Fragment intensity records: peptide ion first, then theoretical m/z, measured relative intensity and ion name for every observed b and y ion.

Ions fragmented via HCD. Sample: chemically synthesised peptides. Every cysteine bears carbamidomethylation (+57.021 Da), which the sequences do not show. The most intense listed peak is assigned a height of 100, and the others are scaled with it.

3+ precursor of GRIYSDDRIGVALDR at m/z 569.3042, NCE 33
175.119 35 y1
214.130 5 b2
287.171 1 y5^2
290.146 1 y2
327.214 1 b3
372.224 1 y7^2
403.230 2 y3
404.185 1 b7^2
450.275 28 y8^2
474.267 7 y4
482.236 8 b8^2
490.277 2 b4
507.788 100 y9^2
538.778 2 b9^2
565.302 1 y10^2
567.289 2 b10^2
573.336 3 y5
577.309 2 b5
608.818 6 y11^2
616.823 2 b11^2
630.357 12 y6
652.341 6 b12^2
690.349 11 y12^2
692.336 38 b6
708.883 3 b13^2
743.441 6 y7
746.891 8 y13^2
766.397 16 b14^2
807.363 5 b7

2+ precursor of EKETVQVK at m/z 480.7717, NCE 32
147.113 69 y1
246.181 32 y2
258.145 8 b2
374.240 21 y3
387.187 10 b3
416.250 31 y7^2
473.308 30 y4
574.356 68 y5
703.398 100 y6

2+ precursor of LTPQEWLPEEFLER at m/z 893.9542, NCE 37
175.119 14 y1
215.139 2 b2
304.162 2 y2
312.192 1 b3
417.246 2 y3
440.250 1 b4
460.230 2 y7^2
564.314 11 y4
569.293 1 b5
693.357 11 y5
738.362 1 y11^2
755.372 1 b6
786.888 1 y12^2
822.399 4 y6
868.456 1 b7
919.452 100 y7
1032.536 25 y8
1218.615 24 y9
1347.658 19 y10
1475.717 3 y11
1572.769 4 y12

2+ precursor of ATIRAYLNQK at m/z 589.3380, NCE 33
147.113 33 y1
173.092 10 b2
257.161 21 b5^2
275.171 14 y2
338.692 3 b6^2
389.214 18 y3
395.235 3 b7^2
442.277 17 b4
446.754 1 y7^2
452.256 9 b8^2
502.298 7 y4
503.296 3 y8^2
513.314 12 b5
516.285 5 b9^2
553.819 4 y9^2
665.362 4 y5
676.378 58 b6
736.399 7 y6
789.462 91 b7
892.500 3 y7
903.505 100 b8
1005.584 6 y8
1031.563 28 b9

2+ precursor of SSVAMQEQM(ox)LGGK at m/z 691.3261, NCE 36
147.113 17 y1
175.071 49 b2
204.134 28 y2
261.156 84 y3
274.140 100 b3
345.177 72 b4
374.240 60 y4
453.721 2 y8^2
476.217 7 b5
519.241 8 y9^2
521.275 39 y5
649.334 33 y6
778.376 59 y7
906.435 53 y8
1037.475 46 y9
1108.513 39 y10

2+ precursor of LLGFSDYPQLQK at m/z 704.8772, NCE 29
147.113 48 y1
227.175 95 b2
275.171 15 y2
284.197 50 b3
388.255 12 y3
563.282 15 y9^2
613.367 68 y5
633.324 18 b6
648.335 86 y11^2
776.430 43 y6
891.457 34 y7
978.489 61 y8
1125.557 18 y9
1182.579 100 y10
1295.663 14 y11

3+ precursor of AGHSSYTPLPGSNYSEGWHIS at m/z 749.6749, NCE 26
110.071 2 immonium H
219.134 1 y2
266.125 2 b3
352.654 1 b7^2
353.157 3 b4
356.193 9 y3
401.180 22 b8^2
440.189 2 b5
457.722 6 b9^2
489.719 1 y8^2
506.248 2 b10^2
534.759 1 b11^2
542.272 1 y4
546.741 1 y9^2
578.275 1 b12^2
599.294 7 y5
603.252 7 b6
635.297 1 b13^2
667.294 100 y12^2
704.300 34 b7
716.828 4 b14^2
723.836 1 y13^2
728.336 5 y6
772.362 5 y14^2
801.353 3 b8
815.368 17 y7
822.886 1 y15^2
853.376 1 b17^2
914.437 63 b9
946.416 1 b18^2
978.432 9 y8
1068.511 1 b11
1092.474 5 y9
1155.543 1 b12
1179.506 4 y10
1236.528 7 y11
1269.586 1 b13
1333.581 34 y12
1446.665 1 y13

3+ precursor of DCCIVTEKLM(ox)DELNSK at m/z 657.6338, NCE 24
147.113 2 y1
234.145 2 y2
276.065 28 b2
348.188 2 y3
426.692 1 y7^2
436.096 25 b3
461.272 2 y4
483.234 1 y8^2
503.720 1 b8^2
547.282 8 y9^2
549.180 11 b4
560.262 2 b9^2
590.314 4 y5
611.803 10 y10^2
633.780 1 b10^2
648.248 6 b5
662.327 64 y11^2
705.341 4 y6
711.861 100 y12^2
749.296 1 b6
755.815 1 b12^2
768.403 49 y13^2
848.418 77 y14^2
852.377 4 y7
878.338 1 b7
928.434 4 y15^2
965.461 4 y8
1006.433 1 b8
1093.556 1 y9
1119.517 1 b9
1222.598 1 y10
1323.646 1 y11

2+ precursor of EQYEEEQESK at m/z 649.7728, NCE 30
147.113 6 y1
234.145 26 y2
258.108 33 b2
363.187 15 y3
375.169 12 y6^2
491.246 20 y4
521.222 15 y8^2
550.214 2 b4
585.251 2 y9^2
620.289 39 y5
749.331 79 y6
808.300 5 b6
878.374 63 y7
1041.437 100 y8